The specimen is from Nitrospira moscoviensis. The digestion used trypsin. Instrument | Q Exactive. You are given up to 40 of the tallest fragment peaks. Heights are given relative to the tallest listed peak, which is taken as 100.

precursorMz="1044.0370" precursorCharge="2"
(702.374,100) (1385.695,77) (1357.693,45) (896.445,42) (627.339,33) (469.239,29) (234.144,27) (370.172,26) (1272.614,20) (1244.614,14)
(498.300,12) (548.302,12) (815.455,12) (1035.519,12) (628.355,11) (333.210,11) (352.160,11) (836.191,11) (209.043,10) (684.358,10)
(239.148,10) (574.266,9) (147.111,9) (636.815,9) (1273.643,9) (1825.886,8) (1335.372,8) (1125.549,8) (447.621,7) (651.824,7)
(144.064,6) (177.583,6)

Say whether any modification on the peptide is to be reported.
Modifications to report: none.

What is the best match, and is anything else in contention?
VRIEEPGDTQFLPGSQVSK (0.99)

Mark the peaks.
{"147.111": "y1", "234.144": "y2", "239.148": "b2-17", "333.210": "y3", "370.172": "PGSQ internal", "469.239": "PGSQV internal", "498.300": "b4", "548.302": "y5", "627.339": "b5", "636.815": "b11^2", "684.358": "y7-18", "702.374": "y7", "815.455": "y8", "896.445": "b8", "1035.519": "parent-17^2", "1125.549": "b10", "1244.614": "a11", "1272.614": "b11", "1385.695": "b12"}

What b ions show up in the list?
b4, b5, b8, b10, b11 and b12.

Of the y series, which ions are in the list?
y1, y2, y3, y5, y7 and y8.

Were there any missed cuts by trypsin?
It contains 1, located after R2.